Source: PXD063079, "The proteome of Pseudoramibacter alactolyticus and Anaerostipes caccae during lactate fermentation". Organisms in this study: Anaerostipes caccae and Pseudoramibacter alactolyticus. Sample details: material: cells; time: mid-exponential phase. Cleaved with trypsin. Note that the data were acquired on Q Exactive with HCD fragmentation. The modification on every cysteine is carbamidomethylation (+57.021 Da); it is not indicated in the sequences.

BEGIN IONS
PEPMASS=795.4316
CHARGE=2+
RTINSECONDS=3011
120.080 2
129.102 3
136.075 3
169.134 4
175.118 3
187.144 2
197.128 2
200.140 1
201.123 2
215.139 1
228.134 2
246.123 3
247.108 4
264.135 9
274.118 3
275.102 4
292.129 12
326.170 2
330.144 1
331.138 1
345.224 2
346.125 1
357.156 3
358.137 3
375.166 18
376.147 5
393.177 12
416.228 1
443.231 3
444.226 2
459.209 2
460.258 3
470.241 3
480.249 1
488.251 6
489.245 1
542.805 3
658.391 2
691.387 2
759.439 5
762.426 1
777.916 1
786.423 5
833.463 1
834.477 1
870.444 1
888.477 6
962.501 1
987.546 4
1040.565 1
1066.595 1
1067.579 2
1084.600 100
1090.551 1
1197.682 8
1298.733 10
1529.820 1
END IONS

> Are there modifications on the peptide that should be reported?
The answer is no.

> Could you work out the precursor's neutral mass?
1588.849 Da, from (m/z − 1.00728) × 2.

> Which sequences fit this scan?
QYTIPVETALEAVR
Certainty: very strong

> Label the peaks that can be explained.
| m/z | ion |
|---|---|
| 136.08 | immonium Y |
| 169.13 | int. PV-CO |
| 175.12 | y1+ |
| 187.14 | int. TI-CO |
| 197.13 | int. PV |
| 215.14 | int. TI |
| 264.14 | a2+ |
| 274.12 | b2-H2O+ |
| 275.10 | b2-NH3+ |
| 292.13 | b2+ |
| 326.17 | int. PVE |
| 345.22 | y3+ |
| 375.17 | b3-H2O+ |
| 376.15 | b3-NH3+ |
| 393.18 | b3+ |
| 488.25 | b4-H2O+ |
| 542.81 | y10++ |
| 658.39 | y6+ |
| 759.44 | y7+ |
| 786.42 | prec-H2O++ |
| 888.48 | y8+ |
| 987.55 | y9+ |
| 1066.60 | y10-H2O+ |
| 1067.58 | y10-NH3+ |
| 1084.60 | y10+ |
| 1197.68 | y11+ |
| 1298.73 | y12+ |